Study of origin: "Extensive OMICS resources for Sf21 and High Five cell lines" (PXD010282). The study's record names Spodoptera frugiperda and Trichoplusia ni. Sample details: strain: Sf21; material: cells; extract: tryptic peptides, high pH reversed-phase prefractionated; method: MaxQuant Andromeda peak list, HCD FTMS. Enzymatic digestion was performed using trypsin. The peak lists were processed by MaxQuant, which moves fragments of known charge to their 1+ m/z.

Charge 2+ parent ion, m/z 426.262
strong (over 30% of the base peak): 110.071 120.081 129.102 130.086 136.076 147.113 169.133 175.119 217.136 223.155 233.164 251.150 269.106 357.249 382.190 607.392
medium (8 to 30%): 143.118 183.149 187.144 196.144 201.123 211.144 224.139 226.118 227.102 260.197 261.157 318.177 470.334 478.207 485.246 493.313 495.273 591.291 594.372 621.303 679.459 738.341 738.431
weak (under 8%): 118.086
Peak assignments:
immonium H	110.071
y1-H2O	129.102
y1-NH3	130.086
y1	147.113
internal IP-CO	183.149
internal IP	211.144
a2	217.136
internal HI-CO	223.155
internal HI	251.150
y2	260.197
internal MH	269.106
y3	357.249
b3	382.190
y4	470.334
b4	495.273
y5	607.392
y6	738.431
Sequences that fit:
- IMHIPLK (confidence 99%)
PTMs: none; Chemical formula: C40H70N10O8S; Calculated monoisotopic mass: 850.5099 Da; Matched intensity: 61%; Bond coverage: 6 of 6; Neutral mass: 850.509 Da